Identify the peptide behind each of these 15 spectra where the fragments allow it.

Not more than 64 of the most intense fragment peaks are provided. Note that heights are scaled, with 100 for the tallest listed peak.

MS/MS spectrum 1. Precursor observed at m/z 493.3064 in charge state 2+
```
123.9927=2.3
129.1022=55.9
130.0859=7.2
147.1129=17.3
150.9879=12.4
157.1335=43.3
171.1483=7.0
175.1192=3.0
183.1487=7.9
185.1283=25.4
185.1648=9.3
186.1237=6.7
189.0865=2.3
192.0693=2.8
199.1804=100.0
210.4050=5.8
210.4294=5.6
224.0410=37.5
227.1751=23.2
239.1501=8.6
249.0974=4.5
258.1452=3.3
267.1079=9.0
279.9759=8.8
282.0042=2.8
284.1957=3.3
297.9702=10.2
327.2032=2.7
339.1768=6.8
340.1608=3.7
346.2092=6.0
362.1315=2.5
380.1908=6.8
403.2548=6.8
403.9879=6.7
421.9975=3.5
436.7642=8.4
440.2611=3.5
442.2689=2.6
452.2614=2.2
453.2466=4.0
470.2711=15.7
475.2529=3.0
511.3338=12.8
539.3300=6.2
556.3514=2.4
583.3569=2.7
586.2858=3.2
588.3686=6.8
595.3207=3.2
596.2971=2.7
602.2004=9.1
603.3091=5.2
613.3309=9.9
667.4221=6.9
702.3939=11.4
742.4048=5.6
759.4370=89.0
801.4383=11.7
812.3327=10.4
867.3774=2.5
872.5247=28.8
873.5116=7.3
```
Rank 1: ILGNGKLE[Methyl]K (prob. 65%)
Fragment assignments: 199.1804 a2+; 759.4370 y7+; 129.1022 y1-H2O+; 872.5247 y8+; 227.1751 b2+; 147.1129 y1+; 436.7642 y8++; 130.0859 y1-NH3+; 403.2548 y3+; 588.3686 y5+; 742.4048 y7-NH3+; 284.1957 b3+; 583.3569 b6+; 442.2689 int(GKLE[Methyl])

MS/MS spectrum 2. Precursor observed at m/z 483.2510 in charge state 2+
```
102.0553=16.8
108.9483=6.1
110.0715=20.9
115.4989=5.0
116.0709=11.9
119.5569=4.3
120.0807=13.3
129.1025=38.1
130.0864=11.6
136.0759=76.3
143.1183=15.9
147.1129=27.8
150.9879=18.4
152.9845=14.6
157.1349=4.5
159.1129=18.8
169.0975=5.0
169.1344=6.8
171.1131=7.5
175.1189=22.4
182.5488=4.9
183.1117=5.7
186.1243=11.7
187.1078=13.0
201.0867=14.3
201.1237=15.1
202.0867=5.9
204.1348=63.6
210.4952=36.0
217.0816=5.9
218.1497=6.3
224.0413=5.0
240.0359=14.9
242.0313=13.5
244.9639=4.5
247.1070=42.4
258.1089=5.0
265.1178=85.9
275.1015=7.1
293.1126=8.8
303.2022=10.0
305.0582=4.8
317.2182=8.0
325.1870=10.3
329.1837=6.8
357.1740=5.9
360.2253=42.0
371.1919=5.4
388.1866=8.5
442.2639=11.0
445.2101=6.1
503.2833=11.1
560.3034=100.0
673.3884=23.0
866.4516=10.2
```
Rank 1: EYLGE[Methyl]GVGK (prob. 90%)
Fragment assignments: 560.3034 y6+; 265.1178 a2+; 136.0759 imm Y; 204.1348 y2+; 360.2253 y4+; 129.1025 y1-H2O+; 147.1129 y1+; 673.3884 y7+; 102.0553 a1+; 143.1183 int(LG-CO); 201.0867 int(GE[Methyl]); 187.1078 y2-NH3+; 186.1243 y2-H2O+; 130.0864 y1-NH3+; 503.2833 y5+; 303.2022 y3+; 293.1126 b2+; 388.1866 b3-H2O+; 171.1131 int(LG); 275.1015 b2-H2O+; 445.2101 b4-H2O+; 371.1919 int(LGE[Methyl]G); 258.1089 int(GE[Methyl]G)

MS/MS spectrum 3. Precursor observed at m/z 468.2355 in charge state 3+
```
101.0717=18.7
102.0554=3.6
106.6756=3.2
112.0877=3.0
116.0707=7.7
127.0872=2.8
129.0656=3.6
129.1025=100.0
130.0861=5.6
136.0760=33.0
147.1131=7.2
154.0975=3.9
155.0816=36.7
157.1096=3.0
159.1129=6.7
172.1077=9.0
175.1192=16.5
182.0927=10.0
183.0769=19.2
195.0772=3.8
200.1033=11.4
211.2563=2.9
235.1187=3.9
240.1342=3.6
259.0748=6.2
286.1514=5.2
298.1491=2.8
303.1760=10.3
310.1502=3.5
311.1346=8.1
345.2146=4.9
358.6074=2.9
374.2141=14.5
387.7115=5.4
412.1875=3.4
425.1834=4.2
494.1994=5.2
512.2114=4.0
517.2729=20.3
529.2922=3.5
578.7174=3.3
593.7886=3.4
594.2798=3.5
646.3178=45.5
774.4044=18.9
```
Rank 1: QAQDSVKEE[Methyl]AQR (prob. 85%)
Fragment assignments: 646.3178 y5+; 517.2729 y4+; 183.0769 b2-NH3+; 774.4044 y6+; 101.0717 a1+; 175.1192 y1+; 374.2141 y3+; 200.1033 b2+; 303.1760 y2+; 182.0927 b2-H2O+; 172.1077 a2+; 311.1346 b3-NH3+; 387.7115 y6++; 286.1514 y2-NH3+; 425.1834 b4-H2O+; 512.2114 b5-H2O+; 102.0554 imm E; 310.1502 b3-H2O+; 593.7886 y10-NH3++; 157.1096 y1-H2O+; 112.0877 imm R-NH3

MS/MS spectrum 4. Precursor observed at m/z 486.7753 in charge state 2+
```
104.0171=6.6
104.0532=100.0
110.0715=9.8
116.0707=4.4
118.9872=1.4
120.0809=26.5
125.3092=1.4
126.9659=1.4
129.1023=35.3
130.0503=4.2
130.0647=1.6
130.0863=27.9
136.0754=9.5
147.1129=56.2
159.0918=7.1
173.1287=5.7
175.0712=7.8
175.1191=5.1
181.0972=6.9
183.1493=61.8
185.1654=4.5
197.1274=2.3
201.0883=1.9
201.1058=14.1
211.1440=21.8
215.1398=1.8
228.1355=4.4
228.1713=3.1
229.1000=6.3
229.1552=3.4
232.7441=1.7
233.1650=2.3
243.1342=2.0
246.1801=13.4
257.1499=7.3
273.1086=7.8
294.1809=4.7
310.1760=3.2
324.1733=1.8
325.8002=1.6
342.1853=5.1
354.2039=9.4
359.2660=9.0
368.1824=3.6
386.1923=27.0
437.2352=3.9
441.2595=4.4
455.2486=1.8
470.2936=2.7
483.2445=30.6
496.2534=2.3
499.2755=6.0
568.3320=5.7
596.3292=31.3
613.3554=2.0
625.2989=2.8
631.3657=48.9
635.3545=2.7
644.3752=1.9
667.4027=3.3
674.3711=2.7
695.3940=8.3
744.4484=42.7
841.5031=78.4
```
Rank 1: MPIE[Methyl]ELVK (prob. 75%) or MPIEE[Methyl]LVK (prob. 15%)
Localization is not certain.
Fragment assignments (top candidate): 104.0532 imm M; 841.5031 y7+; 183.1493 int(PI-CO); 147.1129 y1+; 631.3657 y5+; 744.4484 y6+; 129.1023 y1-H2O+; 596.3292 int(PIE[Methyl]EL); 483.2445 int(PIE[Methyl]E); 130.0863 y1-NH3+; 386.1923 int(IE[Methyl]E); 211.1440 int(PI); 201.1058 a2+; 246.1801 y2+; 354.2039 int(PIE[Methyl]); 359.2660 y3+; 695.3940 int(PIE[Methyl]ELV); 273.1086 int(E[Methyl]E); 257.1499 int(IE[Methyl]); 229.1000 b2+; 499.2755 int(IE[Methyl]EL); 342.1853 b3+; 368.1824 int(IE[Methyl]E-H2O); 229.1552 y2-NH3+; 228.1713 y2-H2O+; 470.2936 y4-H2O+; 243.1342 int(EL); 613.3554 y5-H2O+; 324.1733 b3-H2O+; 215.1398 int(EL-CO)

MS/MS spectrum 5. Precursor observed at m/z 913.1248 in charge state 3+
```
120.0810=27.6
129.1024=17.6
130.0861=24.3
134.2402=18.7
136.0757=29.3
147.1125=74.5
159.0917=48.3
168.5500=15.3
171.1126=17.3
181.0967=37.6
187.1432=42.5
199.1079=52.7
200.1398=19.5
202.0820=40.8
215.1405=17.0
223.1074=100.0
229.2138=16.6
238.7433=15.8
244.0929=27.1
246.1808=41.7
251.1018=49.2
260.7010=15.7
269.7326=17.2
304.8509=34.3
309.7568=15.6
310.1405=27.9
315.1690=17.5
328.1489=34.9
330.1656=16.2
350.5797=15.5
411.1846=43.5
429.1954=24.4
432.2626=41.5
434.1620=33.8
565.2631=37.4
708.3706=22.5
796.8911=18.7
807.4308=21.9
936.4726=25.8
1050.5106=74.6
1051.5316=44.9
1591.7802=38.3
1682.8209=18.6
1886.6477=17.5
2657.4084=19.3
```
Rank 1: SYSNIFM[Oxidation]TLAPTETINEVFEWVK at M+2 (prob. 90%)
Fragment assignments: 223.1074 a2+; 1050.5106 y8+; 147.1125 y1+; 199.1079 int(PT); 251.1018 b2+; 159.0917 imm W; 187.1432 int(TL-CO); 246.1808 y2+; 432.2626 y3+; 202.0820 int(SN); 1591.7802 y13+; 181.0967 int(PT-H2O); 565.2631 b5+; 328.1489 int(PTE); 434.1620 b4-H2O+; 136.0757 imm Y; 310.1405 a3+; 120.0810 imm F; 244.0929 int(NE); 936.4726 y7+; 429.1954 int(PTET); 130.0861 y1-NH3+; 708.3706 y5+; 807.4308 y6+; 129.1024 y1-H2O+; 171.1126 int(PT-CO); 215.1405 int(TL)

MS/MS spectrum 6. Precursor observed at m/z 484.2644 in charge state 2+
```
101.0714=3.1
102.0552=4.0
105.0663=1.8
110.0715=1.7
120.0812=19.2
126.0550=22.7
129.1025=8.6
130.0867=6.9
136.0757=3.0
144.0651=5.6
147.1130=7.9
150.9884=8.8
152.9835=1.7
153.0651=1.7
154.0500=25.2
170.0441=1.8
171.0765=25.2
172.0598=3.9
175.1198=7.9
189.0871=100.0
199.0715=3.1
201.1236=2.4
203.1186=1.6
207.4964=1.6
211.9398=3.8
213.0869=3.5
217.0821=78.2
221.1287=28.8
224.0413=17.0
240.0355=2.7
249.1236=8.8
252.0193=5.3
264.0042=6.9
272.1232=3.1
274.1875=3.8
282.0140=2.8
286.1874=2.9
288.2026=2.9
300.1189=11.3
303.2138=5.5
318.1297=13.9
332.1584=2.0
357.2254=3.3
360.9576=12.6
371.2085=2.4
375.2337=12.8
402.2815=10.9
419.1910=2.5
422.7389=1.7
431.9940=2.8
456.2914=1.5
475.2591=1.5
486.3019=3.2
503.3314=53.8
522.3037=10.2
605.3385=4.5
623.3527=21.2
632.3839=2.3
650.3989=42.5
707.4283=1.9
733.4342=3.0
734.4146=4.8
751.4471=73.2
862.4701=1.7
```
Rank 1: SETFTVRK (prob. 99%)
Fragment assignments: 189.0871 a2+; 217.0821 b2+; 751.4471 y6+; 503.3314 y4+; 650.3989 y5+; 221.1287 int(TF-CO); 120.0812 imm F; 318.1297 b3+; 300.1189 b3-H2O+; 402.2815 y3+; 249.1236 int(TF); 129.1025 y1-H2O+; 147.1130 y1+; 130.0867 y1-NH3+; 303.2138 y2+; 734.4146 y6-NH3+; 102.0552 imm E; 357.2254 int(TVR); 486.3019 y4-NH3+; 199.0715 b2-H2O+; 733.4342 y6-H2O+; 286.1874 y2-NH3+; 201.1236 int(TV); 632.3839 y5-H2O+; 475.2591 precursor-H2O++

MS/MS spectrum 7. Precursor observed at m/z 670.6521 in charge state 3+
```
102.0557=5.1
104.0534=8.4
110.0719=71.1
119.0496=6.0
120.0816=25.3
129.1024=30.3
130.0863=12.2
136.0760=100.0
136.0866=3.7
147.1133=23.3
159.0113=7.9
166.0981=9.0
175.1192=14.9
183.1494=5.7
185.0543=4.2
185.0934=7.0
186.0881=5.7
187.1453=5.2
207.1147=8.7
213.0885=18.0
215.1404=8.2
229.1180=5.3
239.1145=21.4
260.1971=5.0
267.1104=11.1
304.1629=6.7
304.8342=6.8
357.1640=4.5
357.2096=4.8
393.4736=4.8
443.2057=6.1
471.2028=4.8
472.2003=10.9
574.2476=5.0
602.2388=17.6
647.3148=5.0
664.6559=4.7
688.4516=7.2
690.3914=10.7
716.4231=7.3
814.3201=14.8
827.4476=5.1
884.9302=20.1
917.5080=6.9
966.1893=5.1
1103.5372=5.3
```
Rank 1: HEGFMPDYNAEDLDIIK at M+3 (prob. 95%)
Fragment assignments: 136.0760 imm Y; 110.0719 imm H; 129.1024 y1-H2O+; 120.0816 imm F; 147.1133 y1+; 239.1145 a2+; 213.0885 int(PD); 602.2388 b5+; 814.3201 b7+; 130.0863 y1-NH3+; 267.1104 b2+; 104.0534 imm M; 716.4231 y6+; 185.0934 int(PD-CO); 443.2057 a4+; 186.0881 int(NA); 229.1180 int(DL); 187.1453 y3++; 827.4476 y7-H2O+; 102.0557 imm E; 260.1971 y2+; 574.2476 a5+; 471.2028 b4+

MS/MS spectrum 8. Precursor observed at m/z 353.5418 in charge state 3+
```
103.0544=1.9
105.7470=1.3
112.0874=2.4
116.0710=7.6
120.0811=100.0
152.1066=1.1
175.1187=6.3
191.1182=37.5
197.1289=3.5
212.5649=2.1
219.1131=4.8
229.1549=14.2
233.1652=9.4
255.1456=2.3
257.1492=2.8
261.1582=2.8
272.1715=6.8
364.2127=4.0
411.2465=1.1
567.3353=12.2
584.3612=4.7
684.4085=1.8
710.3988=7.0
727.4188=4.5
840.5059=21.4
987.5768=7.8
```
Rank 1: AFLE[Methyl]GVRPR (prob. 90%)
Fragment assignments: 120.0811 imm F; 191.1182 a2+; 840.5059 y7+; 229.1549 int(LE[Methyl]-CO); 567.3353 y5-NH3+; 233.1652 int(FL-CO); 987.5768 y8+; 710.3988 y6-NH3+; 272.1715 y2+; 175.1187 y1+; 219.1131 b2+; 584.3612 y5+; 727.4188 y6+; 364.2127 y6++; 261.1582 int(FL); 257.1492 int(LE[Methyl]); 112.0874 imm R-NH3; 255.1456 y2-NH3+; 411.2465 y3-NH3+

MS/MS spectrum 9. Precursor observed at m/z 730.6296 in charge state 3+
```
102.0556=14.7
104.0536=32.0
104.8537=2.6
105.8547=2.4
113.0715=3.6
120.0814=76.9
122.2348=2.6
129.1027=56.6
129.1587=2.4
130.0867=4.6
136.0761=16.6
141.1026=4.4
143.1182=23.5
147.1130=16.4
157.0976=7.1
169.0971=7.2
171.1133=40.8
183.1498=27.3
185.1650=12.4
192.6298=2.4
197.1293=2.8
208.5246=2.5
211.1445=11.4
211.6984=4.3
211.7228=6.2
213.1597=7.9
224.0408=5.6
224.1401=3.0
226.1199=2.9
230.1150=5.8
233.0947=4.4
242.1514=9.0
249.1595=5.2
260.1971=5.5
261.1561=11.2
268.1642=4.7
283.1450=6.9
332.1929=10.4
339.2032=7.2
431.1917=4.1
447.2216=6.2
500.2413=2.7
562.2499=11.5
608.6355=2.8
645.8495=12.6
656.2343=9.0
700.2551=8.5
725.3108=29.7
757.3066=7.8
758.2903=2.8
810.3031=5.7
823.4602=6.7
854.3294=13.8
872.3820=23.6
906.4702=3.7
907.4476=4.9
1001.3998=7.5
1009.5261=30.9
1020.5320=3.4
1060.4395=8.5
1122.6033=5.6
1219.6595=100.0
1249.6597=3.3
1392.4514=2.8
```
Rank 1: GVMTSEAPGFEGMFYDDANK and an aluminium ion in place of three protons (+23.958 Da), position not fixed by the fragments (prob. 90%)
Fragment assignments: 120.0814 imm F; 129.1027 a2+; 104.0536 imm M; 725.3108 y6+; 872.3820 y7+; 136.0761 imm Y; 147.1130 y1+; 102.0556 imm E; 854.3294 b9+; 562.2499 y5+; 261.1561 y2+; 332.1929 y3+; 700.2551 b7+; 1060.4395 y9+; 1001.3998 b10+; 169.0971 int(AP); 157.0976 b2+; 447.2216 y4+; 130.0867 y1-NH3+; 233.0947 int(MT); 141.1026 int(AP-CO); 431.1917 int(PGFE); 226.1199 int(APG)

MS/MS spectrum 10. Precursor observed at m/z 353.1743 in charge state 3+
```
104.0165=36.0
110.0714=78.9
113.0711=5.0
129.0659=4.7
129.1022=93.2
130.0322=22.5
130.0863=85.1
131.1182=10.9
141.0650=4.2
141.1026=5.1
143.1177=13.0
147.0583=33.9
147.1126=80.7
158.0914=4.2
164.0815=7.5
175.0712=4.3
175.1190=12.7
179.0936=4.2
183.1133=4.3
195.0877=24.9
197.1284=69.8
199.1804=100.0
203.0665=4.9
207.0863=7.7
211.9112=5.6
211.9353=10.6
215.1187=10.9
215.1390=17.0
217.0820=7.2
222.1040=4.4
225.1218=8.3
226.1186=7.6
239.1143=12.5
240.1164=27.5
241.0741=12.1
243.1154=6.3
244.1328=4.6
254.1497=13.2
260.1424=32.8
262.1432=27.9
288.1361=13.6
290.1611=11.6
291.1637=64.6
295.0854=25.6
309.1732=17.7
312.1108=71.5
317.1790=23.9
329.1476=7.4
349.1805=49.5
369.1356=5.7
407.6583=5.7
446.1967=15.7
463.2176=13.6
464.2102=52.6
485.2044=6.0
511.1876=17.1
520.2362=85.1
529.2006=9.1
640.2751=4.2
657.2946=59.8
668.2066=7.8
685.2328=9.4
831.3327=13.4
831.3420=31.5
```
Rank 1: LIC[+71.0371]HGNSDK (prob. 90%)
Fragment assignments: 199.1804 a2+; 129.1022 y1-H2O+; 130.0863 y1-NH3+; 520.2362 y5+; 147.1126 y1+; 110.0714 imm H; 312.1108 int(C[+71.0371]H); 657.2946 y6+; 260.1424 int(IC[+71.0371]-CO); 831.3420 y7+; 262.1432 y2+; 195.0877 int(HG); 288.1361 int(IC[+71.0371]); 463.2176 y4+; 329.1476 y6++; 407.6583 y7-NH3++; 369.1356 int(C[+71.0371]HG); 203.0665 int(SD); 244.1328 y2-H2O+; 175.0712 int(SD-CO); 640.2751 y6-NH3+

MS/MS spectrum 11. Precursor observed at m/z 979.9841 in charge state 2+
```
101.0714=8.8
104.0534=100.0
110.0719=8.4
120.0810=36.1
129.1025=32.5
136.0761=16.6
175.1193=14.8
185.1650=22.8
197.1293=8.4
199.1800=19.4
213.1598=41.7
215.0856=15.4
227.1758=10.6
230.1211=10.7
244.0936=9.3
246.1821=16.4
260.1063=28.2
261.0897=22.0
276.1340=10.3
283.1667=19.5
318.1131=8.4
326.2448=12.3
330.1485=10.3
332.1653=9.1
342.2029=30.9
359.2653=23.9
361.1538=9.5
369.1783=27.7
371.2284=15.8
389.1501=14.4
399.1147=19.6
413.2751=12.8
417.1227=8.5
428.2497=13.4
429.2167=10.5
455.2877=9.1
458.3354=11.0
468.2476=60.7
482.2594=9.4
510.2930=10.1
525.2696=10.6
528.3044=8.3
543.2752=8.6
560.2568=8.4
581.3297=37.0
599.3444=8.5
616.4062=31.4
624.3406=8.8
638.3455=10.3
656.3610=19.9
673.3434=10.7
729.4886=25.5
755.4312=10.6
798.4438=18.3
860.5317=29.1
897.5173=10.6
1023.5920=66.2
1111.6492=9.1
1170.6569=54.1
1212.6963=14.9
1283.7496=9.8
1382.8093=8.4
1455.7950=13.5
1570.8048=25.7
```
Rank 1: AGMEN[Deamidated]GDLFYMLGTVLVK (prob. 90%)
Fragment assignments: 104.0534 imm M; 1023.5920 y9+; 1170.6569 y10+; 213.1598 int(VL); 120.0810 imm F; 129.1025 y1-H2O+; 616.4062 y6+; 860.5317 y8+; 260.1063 b3+; 1570.8048 y14+; 729.4886 y7+; 359.2653 y3+; 185.1650 int(VL-CO); 261.0897 int(ME); 136.0761 imm Y; 246.1821 y2+; 371.2284 int(LGTV); 389.1501 b4+; 1455.7950 y13+; 413.2751 int(TVLV); 458.3354 y4+; 1283.7496 y11+; 361.1538 a4+; 101.0714 a2+; 417.1227 int(EN[Deamidated]GD); 318.1131 int(GME)

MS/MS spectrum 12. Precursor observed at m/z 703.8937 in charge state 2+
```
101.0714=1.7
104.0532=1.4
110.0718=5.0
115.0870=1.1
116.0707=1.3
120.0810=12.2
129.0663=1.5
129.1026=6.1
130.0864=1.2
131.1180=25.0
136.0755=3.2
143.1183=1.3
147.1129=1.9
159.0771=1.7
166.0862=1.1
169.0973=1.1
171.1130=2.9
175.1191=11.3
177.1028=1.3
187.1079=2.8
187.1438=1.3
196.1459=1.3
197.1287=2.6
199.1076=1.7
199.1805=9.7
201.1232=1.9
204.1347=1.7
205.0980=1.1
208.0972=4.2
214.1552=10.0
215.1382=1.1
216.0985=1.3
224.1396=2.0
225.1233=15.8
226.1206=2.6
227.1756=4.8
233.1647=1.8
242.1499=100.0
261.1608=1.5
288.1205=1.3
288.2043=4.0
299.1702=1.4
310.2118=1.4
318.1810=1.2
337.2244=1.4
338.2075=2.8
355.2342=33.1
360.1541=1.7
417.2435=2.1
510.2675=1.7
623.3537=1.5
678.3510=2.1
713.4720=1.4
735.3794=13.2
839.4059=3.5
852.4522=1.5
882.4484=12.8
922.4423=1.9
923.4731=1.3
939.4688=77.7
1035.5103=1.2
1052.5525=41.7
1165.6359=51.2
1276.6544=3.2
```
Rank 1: IQLIGFGNFE[Methyl]VR (prob. 80%)
Fragment assignments: 242.1499 b2+; 939.4688 y8+; 1165.6359 y10+; 1052.5525 y9+; 355.2342 b3+; 225.1233 b2-NH3+; 735.3794 y6+; 882.4484 y7+; 120.0810 imm F; 175.1191 y1+; 214.1552 a2+; 199.1805 int(LI-CO); 227.1756 int(LI); 171.1130 int(IG); 338.2075 b3-NH3+; 678.3510 y5+; 417.2435 y3+; 224.1396 b2-H2O+; 922.4423 y8-NH3+; 101.0714 imm Q; 337.2244 b3-H2O+; 143.1183 int(IG-CO); 177.1028 int(GF-CO); 318.1810 int(IGF); 205.0980 int(GF)

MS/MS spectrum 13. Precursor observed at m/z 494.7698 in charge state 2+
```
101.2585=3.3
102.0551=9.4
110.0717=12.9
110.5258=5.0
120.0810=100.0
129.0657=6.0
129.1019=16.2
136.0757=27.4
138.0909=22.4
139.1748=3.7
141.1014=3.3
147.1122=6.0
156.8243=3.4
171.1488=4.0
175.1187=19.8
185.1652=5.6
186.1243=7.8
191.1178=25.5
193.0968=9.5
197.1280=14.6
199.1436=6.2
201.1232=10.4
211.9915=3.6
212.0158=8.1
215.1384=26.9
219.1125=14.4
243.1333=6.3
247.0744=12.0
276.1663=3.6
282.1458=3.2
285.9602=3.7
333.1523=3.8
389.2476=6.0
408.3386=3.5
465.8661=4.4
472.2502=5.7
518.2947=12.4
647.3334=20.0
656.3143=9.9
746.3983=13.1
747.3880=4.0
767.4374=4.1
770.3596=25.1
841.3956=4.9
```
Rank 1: EIVEE[Methyl]ISR (prob. 30%) or EIVEEISR[Methyl] (prob. 25%)
Localization is not certain.
Fragment assignments (top candidate): 215.1384 a2+; 647.3334 y5+; 175.1187 y1+; 746.3983 y6+; 518.2947 y4+; 102.0551 a1+; 243.1333 b2+

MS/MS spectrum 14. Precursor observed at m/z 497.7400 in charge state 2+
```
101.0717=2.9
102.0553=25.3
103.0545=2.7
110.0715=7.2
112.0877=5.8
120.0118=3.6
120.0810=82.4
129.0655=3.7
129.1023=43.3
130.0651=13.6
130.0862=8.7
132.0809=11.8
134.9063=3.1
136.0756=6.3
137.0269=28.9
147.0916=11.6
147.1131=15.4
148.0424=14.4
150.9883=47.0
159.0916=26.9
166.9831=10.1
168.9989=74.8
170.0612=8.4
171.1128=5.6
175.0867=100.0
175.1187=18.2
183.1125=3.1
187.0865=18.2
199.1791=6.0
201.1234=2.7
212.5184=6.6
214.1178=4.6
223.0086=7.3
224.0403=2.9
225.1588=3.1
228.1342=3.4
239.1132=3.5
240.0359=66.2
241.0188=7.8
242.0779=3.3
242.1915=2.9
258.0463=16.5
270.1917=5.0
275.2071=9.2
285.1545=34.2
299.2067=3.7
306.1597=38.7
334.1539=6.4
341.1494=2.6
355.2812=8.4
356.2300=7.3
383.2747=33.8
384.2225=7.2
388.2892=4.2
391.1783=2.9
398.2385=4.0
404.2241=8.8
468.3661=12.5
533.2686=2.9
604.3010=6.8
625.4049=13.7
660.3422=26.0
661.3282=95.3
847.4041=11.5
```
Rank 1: FWGAQ[Deamidated]TQR (prob. 95%)
Fragment assignments: 661.3282 y6+; 120.0810 imm F; 306.1597 a2+; 159.0916 imm W; 175.1187 y1+; 847.4041 y7+; 404.2241 y3+; 604.3010 y5+; 334.1539 b2+; 112.0877 imm R-NH3; 391.1783 b3+; 533.2686 y4+; 101.0717 imm Q

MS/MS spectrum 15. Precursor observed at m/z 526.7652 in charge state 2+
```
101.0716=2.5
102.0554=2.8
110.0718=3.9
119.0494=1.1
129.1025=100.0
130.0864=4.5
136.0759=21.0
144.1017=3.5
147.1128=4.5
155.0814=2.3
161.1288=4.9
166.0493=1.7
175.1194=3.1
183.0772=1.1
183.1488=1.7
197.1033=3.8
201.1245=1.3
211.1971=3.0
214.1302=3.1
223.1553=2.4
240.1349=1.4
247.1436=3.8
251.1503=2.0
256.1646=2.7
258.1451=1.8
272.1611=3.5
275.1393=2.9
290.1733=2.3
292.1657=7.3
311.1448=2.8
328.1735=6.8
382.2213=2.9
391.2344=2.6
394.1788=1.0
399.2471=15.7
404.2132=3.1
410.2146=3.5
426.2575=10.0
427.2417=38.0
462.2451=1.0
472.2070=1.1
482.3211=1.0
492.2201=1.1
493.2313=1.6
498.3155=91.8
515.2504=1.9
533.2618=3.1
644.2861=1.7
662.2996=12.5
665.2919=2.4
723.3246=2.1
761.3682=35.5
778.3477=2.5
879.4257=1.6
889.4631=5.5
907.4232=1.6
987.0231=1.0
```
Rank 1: YKVEENE[Methyl]K (prob. 90%)
Fragment assignments: 129.1025 y1-H2O+; 761.3682 y6+; 136.0759 imm Y; 662.2996 y5+; 292.1657 b2+; 889.4631 y7+; 147.1128 y1+; 130.0864 y1-NH3+; 272.1611 y2-H2O+; 533.2618 y4+; 404.2132 y3+; 275.1393 b2-NH3+; 102.0554 imm E; 391.2344 b3+; 290.1733 y2+; 515.2504 y4-H2O+; 644.2861 y5-H2O+; 472.2070 int(VEEN)

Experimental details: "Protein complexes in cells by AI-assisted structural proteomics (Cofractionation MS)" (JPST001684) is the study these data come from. Sample organism: Bacillus subtilis subsp. subtilis str. 168. Protein cleavage by trypsin. MS/MS acquired on Q Exactive.